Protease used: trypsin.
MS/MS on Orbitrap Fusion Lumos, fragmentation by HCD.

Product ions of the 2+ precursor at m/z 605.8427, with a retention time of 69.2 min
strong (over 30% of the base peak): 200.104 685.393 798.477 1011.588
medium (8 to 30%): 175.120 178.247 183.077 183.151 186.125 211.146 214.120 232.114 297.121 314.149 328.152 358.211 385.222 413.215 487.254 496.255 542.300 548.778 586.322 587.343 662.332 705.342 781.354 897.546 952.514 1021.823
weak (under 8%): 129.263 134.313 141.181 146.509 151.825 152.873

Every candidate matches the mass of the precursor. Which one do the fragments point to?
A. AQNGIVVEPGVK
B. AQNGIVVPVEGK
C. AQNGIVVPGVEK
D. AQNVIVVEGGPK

Option: D; peptide: AQNVIVVEGGPK.

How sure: 0.99
Interpreted peaks: 183.077 (b_2-NH3), 186.125 (int NV-CO), 200.104 (b_2), 214.120 (int NV), 297.121 (b_3-NH3), 314.149 (b_3), 358.211 (y_4), 385.222 (a_4), 413.215 (b_4), 487.254 (y_5), 586.322 (y_6), 685.393 (y_7), 798.477 (y_8), 897.546 (y_9), 1011.588 (y_10)